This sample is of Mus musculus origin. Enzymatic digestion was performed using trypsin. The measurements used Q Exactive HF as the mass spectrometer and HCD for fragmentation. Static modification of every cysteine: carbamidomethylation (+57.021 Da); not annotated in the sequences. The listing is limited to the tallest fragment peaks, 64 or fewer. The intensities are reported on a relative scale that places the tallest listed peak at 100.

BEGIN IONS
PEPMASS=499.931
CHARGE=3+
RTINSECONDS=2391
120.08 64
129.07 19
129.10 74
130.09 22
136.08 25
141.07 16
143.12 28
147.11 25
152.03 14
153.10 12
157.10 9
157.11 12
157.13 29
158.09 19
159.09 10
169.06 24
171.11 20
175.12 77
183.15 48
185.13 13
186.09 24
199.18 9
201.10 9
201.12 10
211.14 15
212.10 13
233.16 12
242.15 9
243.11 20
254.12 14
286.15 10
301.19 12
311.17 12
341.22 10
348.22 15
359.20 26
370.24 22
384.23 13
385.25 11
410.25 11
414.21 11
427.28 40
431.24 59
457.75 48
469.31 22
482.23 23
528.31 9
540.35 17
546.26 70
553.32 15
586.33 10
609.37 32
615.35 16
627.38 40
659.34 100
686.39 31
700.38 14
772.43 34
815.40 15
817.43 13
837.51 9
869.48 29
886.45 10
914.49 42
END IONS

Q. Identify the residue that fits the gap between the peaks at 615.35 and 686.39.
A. The two peaks differ by 71.04; this matches alanine (A), residue mass 71.04.

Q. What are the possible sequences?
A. GQGILDPMAQKPSR
Probability correct: 99%

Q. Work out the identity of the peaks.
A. 175.12 = y1; 457.75 = y8++; 914.49 = y8; 686.39 = y6; 359.20 = y3; 186.09 = b2; 169.06 = b2-NH3; 243.11 = b3; 158.09 = a2; 615.35 = y5; 817.43 = y7; 157.11 = y1-H2O

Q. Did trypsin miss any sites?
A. No missed sites.

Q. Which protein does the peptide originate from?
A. Centrosome-associated protein ALMS1 (Alms1, Q8K4E0), residues 2359 to 2372.